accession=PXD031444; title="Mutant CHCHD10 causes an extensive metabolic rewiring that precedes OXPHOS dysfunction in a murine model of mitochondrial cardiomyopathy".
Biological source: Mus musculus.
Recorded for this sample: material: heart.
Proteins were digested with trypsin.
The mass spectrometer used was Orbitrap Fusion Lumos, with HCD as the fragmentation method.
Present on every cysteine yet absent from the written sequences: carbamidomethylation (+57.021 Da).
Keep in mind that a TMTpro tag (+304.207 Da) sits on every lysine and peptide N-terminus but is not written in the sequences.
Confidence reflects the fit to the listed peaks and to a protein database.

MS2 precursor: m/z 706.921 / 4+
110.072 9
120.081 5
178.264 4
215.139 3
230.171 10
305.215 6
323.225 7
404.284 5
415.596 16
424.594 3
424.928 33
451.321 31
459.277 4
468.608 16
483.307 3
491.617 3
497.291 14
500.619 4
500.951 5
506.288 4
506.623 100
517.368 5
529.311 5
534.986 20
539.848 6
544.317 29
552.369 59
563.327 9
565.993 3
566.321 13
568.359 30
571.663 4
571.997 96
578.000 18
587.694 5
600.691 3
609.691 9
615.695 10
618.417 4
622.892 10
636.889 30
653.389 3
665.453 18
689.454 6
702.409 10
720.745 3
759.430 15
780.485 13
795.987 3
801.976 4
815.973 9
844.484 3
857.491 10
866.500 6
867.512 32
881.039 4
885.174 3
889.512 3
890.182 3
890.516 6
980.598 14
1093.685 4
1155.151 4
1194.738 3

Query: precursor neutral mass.
It is 2823.655 Da, since (m/z − 1.00728) × 4 gives that value.

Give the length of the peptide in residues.
The peptide has 18 residues.

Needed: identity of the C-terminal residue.
Lysine [K].

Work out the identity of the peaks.
506.623 b(9)+++, 552.369 y(2), 424.928 b(7)+++, 867.512 y(5), 451.321 y(1), 568.359 b(6)++, 636.889 b(7)++, 544.317 b(10)+++, 665.453 y(3), 578.000 b(11)+++, 468.608 b(8)+++, 759.430 b(9)++, 980.598 y(6), 780.485 y(4), 702.409 b(8)++, 615.695 b(12)+++, 857.491 b(11)-H2O++, 110.072 imm. H, 815.973 b(10)++, 539.848 b(5)++, 305.215 whole tag, 866.500 b(11)++, 1093.685 y(7), 653.389 b(13)+++, 215.139 IT internal, 1194.738 y(8), 720.745 b(15)+++, 483.307 b(4)++

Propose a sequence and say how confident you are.
KNGGLGHMNITLLSDITK (almost certain)

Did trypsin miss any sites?
Uncut after K1; total 1.

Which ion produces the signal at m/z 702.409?
Ion: b(8)++. m/z: 702.409. Corresponds to the first 8 residues (KNGGLGHM), charge 2+.